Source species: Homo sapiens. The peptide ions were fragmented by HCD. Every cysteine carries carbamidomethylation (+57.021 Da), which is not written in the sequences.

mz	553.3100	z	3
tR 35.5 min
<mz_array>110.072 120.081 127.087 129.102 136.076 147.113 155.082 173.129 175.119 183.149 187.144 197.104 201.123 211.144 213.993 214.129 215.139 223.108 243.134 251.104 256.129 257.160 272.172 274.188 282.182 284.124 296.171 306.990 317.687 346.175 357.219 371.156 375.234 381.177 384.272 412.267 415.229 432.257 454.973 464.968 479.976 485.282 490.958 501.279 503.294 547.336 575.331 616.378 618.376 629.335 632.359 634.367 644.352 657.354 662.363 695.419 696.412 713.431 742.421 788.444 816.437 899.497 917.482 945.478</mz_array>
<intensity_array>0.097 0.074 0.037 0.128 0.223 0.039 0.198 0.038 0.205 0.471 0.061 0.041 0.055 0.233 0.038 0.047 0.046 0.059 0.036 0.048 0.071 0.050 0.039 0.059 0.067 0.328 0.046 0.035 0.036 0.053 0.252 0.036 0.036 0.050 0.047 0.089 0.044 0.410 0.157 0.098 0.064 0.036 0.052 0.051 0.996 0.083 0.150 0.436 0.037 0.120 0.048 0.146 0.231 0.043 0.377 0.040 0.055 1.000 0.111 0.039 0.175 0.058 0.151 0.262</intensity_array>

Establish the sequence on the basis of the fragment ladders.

The precursor's neutral mass is 1656.908 Da, given m/z 553.3100 and charge 3+.

Starting from water plus a proton (19.018), the y series reads from the C-terminus:
y1 175.119: +156.101 = R
y2 274.188: +99.069 = V
y3 375.234: +101.046 = T
y4 432.257: +57.023 = G
y5 503.294: +71.037 = A
y6 616.378: +113.084 = L/I
y7 713.431: +97.053 = P
y? 899.497: +186.066 = a gap that could be W, or A + D, or E + G
The gap from the last y ion to the whole peptide (MH+) is 758.42, which corresponds to a gap of unknown composition

Start at 1.007 (a proton) and follow the b series from the N-terminus:
b2 214.129: +213.122 = a gap that could be G + R, or N + V
b4 412.267: +198.138 = maybe V + V
b5 575.331: +163.064 = Y
b6 662.363: +87.032 = S
b8 816.437: +154.074 = a gap that could be G + P
b9 945.478: +129.041 = E

From b 662.363, y 899.497 and the neutral mass: 97.06 = P
From b 816.437, y 899.497 and the neutral mass: 57.01 = G

What the steps support is (213.122 Da)(198.138 Da)YSPGEPLAGTVR; they leave the rest open. Mass does not tell L from I, so L stands for either.

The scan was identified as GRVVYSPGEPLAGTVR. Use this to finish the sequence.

GR accounts for the 213.122 gap (calc. 213.123).
VV accounts for the 198.138 gap (calc. 198.137).
Peptide mass: 1656.895 Da (calculated).

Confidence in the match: 0.90
Peak assignments: 175.119 -> y1 | 274.188 -> y2 | 375.234 -> y3 | 432.257 -> y4 | 503.294 -> y5 | 616.378 -> y6 | 713.431 -> y7 | 357.219 -> y7++ | 899.497 -> y9 | 214.129 -> b2 | 412.267 -> b4 | 575.331 -> b5 | 662.363 -> b6 | 816.437 -> b8 | 945.478 -> b9 | 257.160 -> y2-NH3 | 415.229 -> y4-NH3 | 485.282 -> y5-H2O | 695.419 -> y7-H2O | 197.104 -> b2-NH3 | 296.171 -> b3-NH3 | 644.352 -> b6-H2O | 384.272 -> a4 | 547.336 -> a5 | 634.367 -> a6 | 788.444 -> a8 | 917.482 -> a9 | 127.087 -> internal PG-CO | 155.082 -> internal PG | 173.129 -> internal TV-CO | 183.149 -> internal PL-CO | 201.123 -> internal TV | 211.144 -> internal PL | 223.108 -> internal YS-CO | 251.104 -> internal YS | 282.182 -> internal PLA | 284.124 -> internal PGE | 371.156 -> internal SPGE | 381.177 -> internal PGEP | 136.076 -> imm. Y